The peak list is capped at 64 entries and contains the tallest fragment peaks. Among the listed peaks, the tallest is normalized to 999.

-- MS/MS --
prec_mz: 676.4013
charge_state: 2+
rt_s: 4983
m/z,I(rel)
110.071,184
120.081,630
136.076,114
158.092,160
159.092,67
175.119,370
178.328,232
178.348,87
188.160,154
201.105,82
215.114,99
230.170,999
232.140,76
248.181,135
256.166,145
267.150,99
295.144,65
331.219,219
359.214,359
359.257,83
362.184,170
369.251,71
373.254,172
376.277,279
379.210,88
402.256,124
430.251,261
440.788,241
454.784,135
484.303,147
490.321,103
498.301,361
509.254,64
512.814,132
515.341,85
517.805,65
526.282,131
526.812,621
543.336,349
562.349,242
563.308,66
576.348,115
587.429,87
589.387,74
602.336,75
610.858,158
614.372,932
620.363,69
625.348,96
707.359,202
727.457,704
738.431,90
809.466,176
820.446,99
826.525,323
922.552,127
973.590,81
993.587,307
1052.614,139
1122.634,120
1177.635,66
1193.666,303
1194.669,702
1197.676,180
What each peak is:
y1 +R	175.12
y2 +G	232.14
y3 +F	379.21
y4 +F	526.28
y5 +V	625.35
y6 +I	738.43
y7 +A	809.47
y8 +L	922.55
y9 +A	993.59
b1 +[TMT6plex]-E	359.21
b2 +A	430.25
b3 +L	543.34
b4 +A	614.37
b5 +I	727.46
b6 +V	826.53
b7 +F	973.59
y1-NH3	158.09
y2-NH3	215.11
y3-NH3	362.18
y4-NH3	509.25
a1	331.22
a2	402.26
a3	515.34
ALA internal	256.17
FF-CO internal	267.15
FF internal	295.14
ALAI internal	369.25
immonium F	120.08
whole tag	230.17
Suggested sequence: [TMT6plex]-EALAIVFFGR - high, 99%
Mods: a TMT 6/10/11-plex tag on the N-terminus; Elemental formula: C62[13C]4H103N14[15N]O15; Calculated mass: 1350.7863 Da; From protein: Amine oxidase [copper-containing] 3 (AOC3, Q16853); Protein's organism: Homo sapiens; Neutral mass: 1350.788 Da; Order not fixed by the main ion series: none

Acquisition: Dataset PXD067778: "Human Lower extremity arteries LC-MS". The origin of the sample is Homo sapiens. Experimental condition: material: lower extremity artery. Enzyme: trypsin. Acquired on TripleTOF 5600 with HCD.